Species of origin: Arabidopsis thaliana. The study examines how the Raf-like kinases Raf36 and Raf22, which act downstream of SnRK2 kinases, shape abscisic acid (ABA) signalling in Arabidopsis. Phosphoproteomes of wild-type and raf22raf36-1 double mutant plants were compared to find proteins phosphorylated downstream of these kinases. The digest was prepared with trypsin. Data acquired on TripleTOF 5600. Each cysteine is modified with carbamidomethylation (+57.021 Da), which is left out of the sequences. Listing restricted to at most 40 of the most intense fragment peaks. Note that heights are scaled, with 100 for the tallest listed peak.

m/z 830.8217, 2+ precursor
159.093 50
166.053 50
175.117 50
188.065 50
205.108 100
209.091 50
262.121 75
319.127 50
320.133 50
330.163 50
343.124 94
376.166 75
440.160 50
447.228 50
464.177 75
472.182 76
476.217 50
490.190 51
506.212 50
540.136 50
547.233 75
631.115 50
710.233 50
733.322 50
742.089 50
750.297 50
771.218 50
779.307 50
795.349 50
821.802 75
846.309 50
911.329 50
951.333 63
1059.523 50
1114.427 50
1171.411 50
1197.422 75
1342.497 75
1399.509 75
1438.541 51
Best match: EGGGYGGGDGGSYGGGGGGW
P(correct): 90%
Also possible: none in contention
Modifications: none
Monoisotopic mass: 1659.6186 Da
Mass error: +6.2 ppm
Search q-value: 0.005
Peak labels:
262.121,y2
376.166,y4
464.177,b5
547.233,y7
821.802,precursor-H2O²⁺
1342.497,b17
1399.509,b18
951.333,b12
1438.541,b19-H2O
159.093,imm W
779.307,y9-H2O
846.309,b11-H2O
1114.427,b13
1171.411,b14